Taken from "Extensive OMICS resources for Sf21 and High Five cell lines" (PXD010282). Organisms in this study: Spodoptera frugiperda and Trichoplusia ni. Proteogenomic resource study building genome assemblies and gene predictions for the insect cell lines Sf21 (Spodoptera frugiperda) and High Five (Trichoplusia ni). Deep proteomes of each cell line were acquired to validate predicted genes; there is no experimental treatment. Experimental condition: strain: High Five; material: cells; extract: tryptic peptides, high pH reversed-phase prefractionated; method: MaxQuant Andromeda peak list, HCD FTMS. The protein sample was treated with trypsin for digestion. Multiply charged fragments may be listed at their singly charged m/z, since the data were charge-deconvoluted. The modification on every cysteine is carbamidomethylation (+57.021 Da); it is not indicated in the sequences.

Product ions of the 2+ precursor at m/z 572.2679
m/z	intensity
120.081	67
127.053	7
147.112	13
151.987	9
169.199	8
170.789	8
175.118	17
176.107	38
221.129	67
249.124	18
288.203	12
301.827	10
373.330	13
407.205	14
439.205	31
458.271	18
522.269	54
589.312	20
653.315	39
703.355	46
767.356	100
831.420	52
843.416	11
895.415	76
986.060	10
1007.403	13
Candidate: FTQNMSM[+15.9949]LR [near certain, 98%]
Mods: oxidation on M7 | Molecular formula: C47H78N14O15S2 | Monoisotopic mass: 1142.5213 Da | Precursor error: -0.0 ppm | Intensity explained: 80% | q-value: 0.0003 | Protein match: Exportin-7-B isoform X1 (LOC113505558, A0A7E5WTJ2) | Organism: Trichoplusia ni | Neutral mass: 1142.521 Da
Peak identities: 767.356 (y_6); 895.415 (y_7); 221.129 (a_2); 120.081 (Imm-F); 522.269 (y_4); 831.420 (y_7-64); 703.355 (y_6-64); 653.315 (y_5); 439.205 (y_7-18(2+)); 589.312 (y_5-64); 458.271 (y_4-64); 249.124 (b_2); 175.118 (y_1); 288.203 (y_2)